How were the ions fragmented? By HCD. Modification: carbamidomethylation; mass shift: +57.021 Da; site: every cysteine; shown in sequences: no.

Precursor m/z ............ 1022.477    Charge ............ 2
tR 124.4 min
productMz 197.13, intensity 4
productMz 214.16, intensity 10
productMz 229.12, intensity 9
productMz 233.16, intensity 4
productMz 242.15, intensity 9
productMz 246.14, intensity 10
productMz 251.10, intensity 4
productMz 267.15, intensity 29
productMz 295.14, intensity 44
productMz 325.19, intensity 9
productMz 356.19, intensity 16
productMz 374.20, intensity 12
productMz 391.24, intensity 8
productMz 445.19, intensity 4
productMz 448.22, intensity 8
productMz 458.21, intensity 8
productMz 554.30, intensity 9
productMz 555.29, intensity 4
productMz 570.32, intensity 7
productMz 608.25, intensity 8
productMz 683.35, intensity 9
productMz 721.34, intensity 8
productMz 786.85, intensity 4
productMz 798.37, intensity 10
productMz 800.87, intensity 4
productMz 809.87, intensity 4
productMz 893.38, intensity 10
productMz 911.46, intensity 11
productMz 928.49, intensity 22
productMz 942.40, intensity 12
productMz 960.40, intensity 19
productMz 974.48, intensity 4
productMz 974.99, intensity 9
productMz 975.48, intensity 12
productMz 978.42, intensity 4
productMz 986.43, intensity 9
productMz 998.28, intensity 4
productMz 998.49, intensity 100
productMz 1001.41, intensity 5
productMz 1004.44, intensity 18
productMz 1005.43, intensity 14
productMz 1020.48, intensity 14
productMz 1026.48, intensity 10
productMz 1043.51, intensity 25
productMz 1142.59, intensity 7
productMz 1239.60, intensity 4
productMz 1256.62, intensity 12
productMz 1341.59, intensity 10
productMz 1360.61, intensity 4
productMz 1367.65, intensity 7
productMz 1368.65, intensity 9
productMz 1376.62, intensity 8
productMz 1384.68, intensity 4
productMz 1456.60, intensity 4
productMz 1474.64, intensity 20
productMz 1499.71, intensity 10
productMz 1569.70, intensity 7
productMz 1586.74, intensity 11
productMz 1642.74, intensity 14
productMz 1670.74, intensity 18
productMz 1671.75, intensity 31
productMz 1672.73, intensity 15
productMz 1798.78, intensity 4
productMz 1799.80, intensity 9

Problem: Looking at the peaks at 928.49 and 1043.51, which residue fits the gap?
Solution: The spacing of 115.02 matches aspartate (D), whose residue mass is 115.03.

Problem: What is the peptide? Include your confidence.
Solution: FFYSDQNVDSRDPVQLN - high, 99%

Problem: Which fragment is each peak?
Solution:
- 295.14: b2
- 1671.75: b14 13C
- 267.15: a2
- 1043.51: y9
- 928.49: y8
- 1474.64: b12
- 1670.74: b14
- 356.19: y3-H2O
- 1256.62: y11
- 374.20: y3
- 1586.74: y14
- 911.46: y8-NH3
- 246.14: y2
- 1026.48: y9-NH3
- 1341.59: b11-H2O
- 1499.71: y13
- 229.12: y2-NH3
- 325.19: internal-PVQ
- 1799.80: b15 13C
- 1368.65: y12-NH3 13C
- 458.21: b3
- 570.32: y5
- 1569.70: y14-NH3
- 1367.65: y12-NH3
- 1142.59: y10
- 1384.68: y12
- 1239.60: y11-NH3
- 1798.78: b15
- 1456.60: b12-H2O

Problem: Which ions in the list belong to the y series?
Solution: y2, y3, y5, y8, y9, y10, y11, y12, y13 and y14.

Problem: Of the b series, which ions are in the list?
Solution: b2, b3, b12, b14 and b15.

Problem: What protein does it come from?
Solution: Talin-1 (TLN1, Q9Y490), residues 197 to 213 (shared; other genes: 1).